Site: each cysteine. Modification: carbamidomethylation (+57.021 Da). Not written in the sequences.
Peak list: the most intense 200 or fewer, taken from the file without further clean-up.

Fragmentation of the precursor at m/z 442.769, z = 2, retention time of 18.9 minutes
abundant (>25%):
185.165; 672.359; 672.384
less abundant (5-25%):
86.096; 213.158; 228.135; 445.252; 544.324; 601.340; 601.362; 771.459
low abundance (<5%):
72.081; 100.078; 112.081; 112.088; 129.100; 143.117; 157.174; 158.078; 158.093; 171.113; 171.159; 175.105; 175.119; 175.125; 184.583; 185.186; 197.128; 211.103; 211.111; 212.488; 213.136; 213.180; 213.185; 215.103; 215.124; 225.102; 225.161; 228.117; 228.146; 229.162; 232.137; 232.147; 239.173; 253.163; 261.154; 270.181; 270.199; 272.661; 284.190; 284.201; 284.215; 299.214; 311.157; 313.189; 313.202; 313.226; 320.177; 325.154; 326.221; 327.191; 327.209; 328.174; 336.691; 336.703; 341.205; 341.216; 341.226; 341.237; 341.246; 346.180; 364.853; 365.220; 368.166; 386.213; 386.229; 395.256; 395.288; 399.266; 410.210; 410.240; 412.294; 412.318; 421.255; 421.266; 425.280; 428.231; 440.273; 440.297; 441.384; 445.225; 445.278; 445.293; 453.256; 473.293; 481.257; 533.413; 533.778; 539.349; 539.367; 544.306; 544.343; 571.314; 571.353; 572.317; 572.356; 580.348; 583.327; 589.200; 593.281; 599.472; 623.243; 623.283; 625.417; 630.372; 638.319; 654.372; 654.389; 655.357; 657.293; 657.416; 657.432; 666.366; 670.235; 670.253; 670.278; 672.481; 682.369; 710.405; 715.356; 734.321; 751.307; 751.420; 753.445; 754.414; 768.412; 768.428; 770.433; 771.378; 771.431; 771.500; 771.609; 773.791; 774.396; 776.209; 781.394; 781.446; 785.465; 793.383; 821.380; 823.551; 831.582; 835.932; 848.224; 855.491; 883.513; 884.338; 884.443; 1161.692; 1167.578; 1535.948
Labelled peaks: 72.081 (Imm-V) | 86.096 (Imm-L/I) | 112.088 (Imm-R-NH3) | 143.117 (VA-CO internal) | 158.093 (y1-NH3) | 171.113 (VA internal) | 175.119 (y1) | 185.165 (a2) | 213.158 (b2) | 228.135 (VAG internal) | 232.137 (y2) | 272.661 (y5++) | 284.201 (b3) | 313.189 (VVN internal) | 313.226 (a4) | 328.174 (y7-NH3++) | 336.691 (y7++) | 341.216 (b4) | 346.180 (y3) | 386.229 (y8++) | 428.231 (y4-NH3) | 445.252 (y4) | 539.349 (b6) | 544.324 (y5) | 601.340 (y6) | 655.357 (y7-NH3) | 672.384 (y7) | 754.414 (y8-NH3) | 771.459 (y8)
Top hit: LVAGVVNGR
Estimated probability: 99%
Mods: none; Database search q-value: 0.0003; Protein: 5-methyltetrahydropteroyltriglutamate--homocysteine methyltransferase (metE, A0ABN8VG45); Position in protein: 297-305; Organism: Streptomyces globisporus; Neutral mass: 883.523 Da; Stretches of unproven order: none

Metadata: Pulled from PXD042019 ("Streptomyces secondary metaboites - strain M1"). organism=Streptomyces globisporus. Proteins were cut into peptides with trypsin. Mass spectrometer used: TripleTOF 5600.